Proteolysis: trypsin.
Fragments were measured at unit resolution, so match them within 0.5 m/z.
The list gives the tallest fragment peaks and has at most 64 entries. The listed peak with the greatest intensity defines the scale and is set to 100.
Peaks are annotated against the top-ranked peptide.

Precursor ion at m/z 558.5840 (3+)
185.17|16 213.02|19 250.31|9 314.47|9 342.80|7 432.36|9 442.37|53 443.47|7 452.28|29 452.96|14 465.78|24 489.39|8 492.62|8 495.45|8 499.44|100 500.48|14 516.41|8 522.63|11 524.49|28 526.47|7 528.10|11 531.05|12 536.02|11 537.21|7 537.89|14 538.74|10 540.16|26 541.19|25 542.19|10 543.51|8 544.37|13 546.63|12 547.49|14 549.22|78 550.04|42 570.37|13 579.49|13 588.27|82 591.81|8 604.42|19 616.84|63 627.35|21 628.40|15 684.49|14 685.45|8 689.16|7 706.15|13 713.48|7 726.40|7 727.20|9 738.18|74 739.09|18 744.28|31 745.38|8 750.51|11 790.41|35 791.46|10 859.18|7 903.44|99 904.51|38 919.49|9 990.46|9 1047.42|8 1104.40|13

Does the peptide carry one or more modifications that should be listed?
Nope.

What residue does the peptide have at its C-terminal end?
Arginine, R.

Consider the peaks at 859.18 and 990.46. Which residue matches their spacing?
Spacing 131.28 -> methionine (M), residue mass 131.04.

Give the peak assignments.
{"y5²⁺": 250.31, "y7²⁺": 314.47, "y8²⁺": 342.80, "y4": 442.37, "y4 isotope": 443.47, "y10²⁺": 465.78, "y5": 499.44, "y5 isotope": 500.48, "b9²⁺": 524.49, "b4": 540.16, "y6": 570.37, "b11²⁺": 588.27, "b12²⁺": 616.84, "y7": 627.35, "y8": 684.49, "y8 isotope": 685.45, "b6-H2O": 726.40, "b6": 744.28, "b6 isotope": 745.38, "b15²⁺": 750.51, "b7": 859.18, "b8": 990.46, "b9": 1047.42, "b10": 1104.40}

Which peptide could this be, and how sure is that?
FNDYGFDMGGAGPAVR [99%]